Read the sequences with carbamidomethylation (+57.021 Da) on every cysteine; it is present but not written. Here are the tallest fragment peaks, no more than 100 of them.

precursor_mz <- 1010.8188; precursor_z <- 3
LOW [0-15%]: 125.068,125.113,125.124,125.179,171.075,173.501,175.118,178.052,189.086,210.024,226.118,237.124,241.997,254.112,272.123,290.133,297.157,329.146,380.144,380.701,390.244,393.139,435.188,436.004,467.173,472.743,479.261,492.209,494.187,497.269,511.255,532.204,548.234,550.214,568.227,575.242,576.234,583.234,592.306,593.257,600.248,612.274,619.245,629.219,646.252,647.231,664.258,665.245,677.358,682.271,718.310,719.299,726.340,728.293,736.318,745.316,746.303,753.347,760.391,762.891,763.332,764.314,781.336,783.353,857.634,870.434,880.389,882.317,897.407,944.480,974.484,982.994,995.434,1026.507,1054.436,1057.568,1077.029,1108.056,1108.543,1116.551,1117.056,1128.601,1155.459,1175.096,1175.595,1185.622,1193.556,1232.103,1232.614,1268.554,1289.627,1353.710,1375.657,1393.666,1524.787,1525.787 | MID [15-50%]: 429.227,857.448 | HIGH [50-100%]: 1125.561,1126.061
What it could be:
#1 TSTYDNVPTSPQSQGNPAGALSPPASDSKR: 0.99
Modified residues: none
Molecular formula: C126H200N38O49
Calculated mass: 3029.4326 Da
Mass error: +0.6 ppm
Share of listed intensity explained: 77%
Bonds covered: 21 of 29
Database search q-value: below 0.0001
From protein: Rho GTPase-activating protein 25 (Arhgap25, Q8BYW1)
Protein positions: 500-529
Protein's organism: Mus musculus
Measured neutral mass: 3029.435 Da
Peak assignments: y1 at 175.118 | y3 at 390.244 | y5 at 592.306 | y7 at 760.391 | y7(2+) at 380.701 | y8 at 857.448 | y8(2+) at 429.227 | y9 at 944.480 | y9(2+) at 472.743 | y10 at 1057.568 | y11 at 1128.601 | y12 at 1185.622 | y14 at 1353.710 | y14(2+) at 677.358 | y16 at 1524.787 | y16(2+) at 762.891 | y18(2+) at 870.434 | y20(2+) at 982.994 | y21(2+) at 1026.507 | y22(2+) at 1077.029 | y23(2+) at 1125.561 | y24(2+) at 1175.096 | y25(2+) at 1232.103 | y26(2+) at 1289.627 | b2 at 189.086 | b3 at 290.133 | b5 at 568.227 | b6 at 682.271 | b7 at 781.336 | y20-NH3(2+) at 974.484 | y23-H2O(2+) at 1116.551 | y23-NH3(2+) at 1117.056 | b2-H2O at 171.075 | b3-H2O at 272.123 | b4-H2O at 435.188 | b5-H2O at 550.214 | b6-H2O at 664.258 | b6-NH3 at 665.245 | b7-H2O at 763.332 | b7-NH3 at 764.314 | internal-PQ at 226.118 | internal-PAGA at 297.157 | internal-DNV at 329.146 | internal-TYD at 380.144 | internal-YDN at 393.139 | internal-YDNV at 492.209 | internal-TYDN at 494.187 | internal-PAGALS at 497.269 | internal-PTSPQ at 511.255 | internal-PQSQGN at 612.274 | y23(2+)+i at 1126.061 | y24(2+)+i at 1175.595 | y25(2+)+i at 1232.614 | y16+i at 1525.787

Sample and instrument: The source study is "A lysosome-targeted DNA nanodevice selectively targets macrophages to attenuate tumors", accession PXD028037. In terms of species, the sample is from Mus musculus. The peptides come from proteins digested with trypsin. Tandem mass spectra were obtained on Orbitrap Fusion Lumos by means of HCD fragmentation.